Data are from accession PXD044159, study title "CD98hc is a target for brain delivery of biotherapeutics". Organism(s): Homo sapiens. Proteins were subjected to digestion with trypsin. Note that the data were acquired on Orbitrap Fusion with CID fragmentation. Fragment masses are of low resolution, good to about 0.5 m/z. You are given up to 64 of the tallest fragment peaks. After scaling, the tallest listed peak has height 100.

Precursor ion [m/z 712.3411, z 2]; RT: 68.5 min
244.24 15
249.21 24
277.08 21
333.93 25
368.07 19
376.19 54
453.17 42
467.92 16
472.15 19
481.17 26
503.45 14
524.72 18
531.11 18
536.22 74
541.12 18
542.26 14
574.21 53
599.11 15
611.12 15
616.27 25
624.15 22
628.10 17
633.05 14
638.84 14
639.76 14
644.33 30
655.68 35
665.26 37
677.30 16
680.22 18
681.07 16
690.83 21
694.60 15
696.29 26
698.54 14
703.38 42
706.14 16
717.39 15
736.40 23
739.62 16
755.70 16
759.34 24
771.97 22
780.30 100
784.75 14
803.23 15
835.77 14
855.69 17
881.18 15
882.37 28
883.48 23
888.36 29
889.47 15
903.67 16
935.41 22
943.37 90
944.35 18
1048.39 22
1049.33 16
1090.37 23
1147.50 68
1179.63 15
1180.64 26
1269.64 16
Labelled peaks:
y1 +K[TMT6plex] 376.19
y2 +C[Carbamidomethyl] 536.22
y3 +E 665.26
y4 +D 780.30
y5 +Y 943.37
y5++ 472.15
y6 +F 1090.37
y7 +G 1147.50
y7++ 574.21
y8++ +Y 655.68
b2 +IY 277.08
b4 +GF 481.17
b5 +Y 644.33
b6 +D 759.34
b7 +E 888.36
b8 +C[Carbamidomethyl] 1048.39
a5 616.27
precursor-H2O++ 703.38
b7 iso1 889.47
y5 iso1 944.35
b8 iso1 1049.33
Candidate: IYGFYDEC[Carbamidomethyl]K[TMT6plex]
Estimated probability: 0.99
Mods: carbamidomethylation on C8 and a TMT 6/10/11-plex tag on K9 | Explained intensity: 51% | Measured neutral mass: 1422.668 Da | Residues the ladder does not order: none